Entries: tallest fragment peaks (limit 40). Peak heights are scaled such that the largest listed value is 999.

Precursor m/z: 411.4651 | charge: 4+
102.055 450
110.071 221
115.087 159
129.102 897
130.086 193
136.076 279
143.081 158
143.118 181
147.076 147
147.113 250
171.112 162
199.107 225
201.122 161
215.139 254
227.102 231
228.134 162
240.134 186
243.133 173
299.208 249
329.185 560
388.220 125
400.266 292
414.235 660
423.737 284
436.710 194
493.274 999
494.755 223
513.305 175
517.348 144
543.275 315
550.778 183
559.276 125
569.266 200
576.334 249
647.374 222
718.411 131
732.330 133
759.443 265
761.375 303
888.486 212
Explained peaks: {"y1 +K": 147.113, "y4 +TLR": 517.348, "y6 +NQ": 759.443, "y7 +E": 888.486, "y8^2+ +P": 493.274, "y8^3+": 329.185, "b3 +KAV": 299.208, "b4 +D": 414.235, "b5 +E": 543.275, "y1-18": 129.102, "y1-17": 130.086, "b4-17^2+": 199.107, "E immonium": 102.055}
Sequences that fit:
  KAVDEDPENQTLRK	secure, 99%
Mods: none | Calculated monoisotopic mass: 1641.8322 Da | Error: -0.6 ppm | Matched intensity: 50% | Cleavages seen: 8 of 13 | Protein: Kinesin-associated protein 3 (KIFAP3, Q92845) | Observed mass: 1641.831 Da | Residues whose order the peaks leave open: K1-V3, N9-Q10, T11-R13

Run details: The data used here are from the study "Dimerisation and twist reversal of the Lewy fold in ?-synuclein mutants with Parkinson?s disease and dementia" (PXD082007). Sample: Homo sapiens. Sample conditions: material: brain; extract: sarkosyl-insoluble fraction; method: label-free LC-MS/MS, Q Exactive Plus. The proteins had been digested by trypsin. Fragmented by HCD.